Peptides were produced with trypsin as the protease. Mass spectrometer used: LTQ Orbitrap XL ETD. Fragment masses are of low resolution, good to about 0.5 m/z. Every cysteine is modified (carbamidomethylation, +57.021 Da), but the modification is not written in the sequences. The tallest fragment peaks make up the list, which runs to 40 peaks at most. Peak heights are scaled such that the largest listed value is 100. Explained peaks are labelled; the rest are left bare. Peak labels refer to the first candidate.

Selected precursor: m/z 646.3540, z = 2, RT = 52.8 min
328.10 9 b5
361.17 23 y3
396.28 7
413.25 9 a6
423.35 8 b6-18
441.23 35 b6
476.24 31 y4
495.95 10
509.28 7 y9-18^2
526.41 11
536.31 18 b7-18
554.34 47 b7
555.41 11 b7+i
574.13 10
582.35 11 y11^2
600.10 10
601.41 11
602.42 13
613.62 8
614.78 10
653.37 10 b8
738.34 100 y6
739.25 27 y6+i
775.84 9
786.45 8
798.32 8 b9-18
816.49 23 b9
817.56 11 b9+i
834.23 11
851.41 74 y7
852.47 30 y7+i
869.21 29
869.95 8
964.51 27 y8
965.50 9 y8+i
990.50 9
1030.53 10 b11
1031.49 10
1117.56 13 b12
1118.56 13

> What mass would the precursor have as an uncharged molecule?
1290.693 Da. Working: subtract the proton mass 1.00728 from the m/z, then multiply by 2.

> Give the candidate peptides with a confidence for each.
GAAGALLVYDVSR
Confidence: confident, 99%
Other possibilities: none close

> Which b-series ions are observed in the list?
b5, b6, b7, b8, b9, b11 and b12.